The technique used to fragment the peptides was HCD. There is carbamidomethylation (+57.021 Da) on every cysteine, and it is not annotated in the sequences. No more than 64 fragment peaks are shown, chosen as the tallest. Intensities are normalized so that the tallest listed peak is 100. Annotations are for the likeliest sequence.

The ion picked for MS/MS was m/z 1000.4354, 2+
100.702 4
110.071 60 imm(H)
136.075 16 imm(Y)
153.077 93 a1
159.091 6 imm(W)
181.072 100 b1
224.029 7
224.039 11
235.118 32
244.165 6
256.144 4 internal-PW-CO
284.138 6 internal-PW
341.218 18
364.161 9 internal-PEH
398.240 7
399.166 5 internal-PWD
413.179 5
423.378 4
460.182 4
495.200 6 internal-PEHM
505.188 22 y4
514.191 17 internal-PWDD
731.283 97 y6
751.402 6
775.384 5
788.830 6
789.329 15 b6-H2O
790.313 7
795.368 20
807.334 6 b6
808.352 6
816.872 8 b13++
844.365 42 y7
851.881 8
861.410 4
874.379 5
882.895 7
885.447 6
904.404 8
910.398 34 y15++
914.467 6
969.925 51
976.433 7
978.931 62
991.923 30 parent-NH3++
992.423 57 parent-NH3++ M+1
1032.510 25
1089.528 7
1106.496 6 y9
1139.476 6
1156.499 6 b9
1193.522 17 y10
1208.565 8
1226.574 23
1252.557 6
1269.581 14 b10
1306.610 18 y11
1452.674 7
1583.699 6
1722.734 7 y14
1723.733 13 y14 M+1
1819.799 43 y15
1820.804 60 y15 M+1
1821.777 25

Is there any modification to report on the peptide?
Yes (carbamylation on the N-terminus).

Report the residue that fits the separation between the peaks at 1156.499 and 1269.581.
A gap of 113.082 fits leucine or isoleucine (L/I), residue mass 113.084.

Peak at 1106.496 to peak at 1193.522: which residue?
Taking the difference yields 87.026, in agreement with serine (S), residue mass 87.032.

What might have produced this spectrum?
(+43.01)-HPWDDISYVLPEHMSM
Reliability: high, 99%
Further peaks fit a co-eluting peptide: EGQDVPLKPDAEYPEWLFEMNLGPPK (3+, m/z 1000.49): y2 244.165, y3 341.218, y4 398.240, y8 885.447, y9 1032.510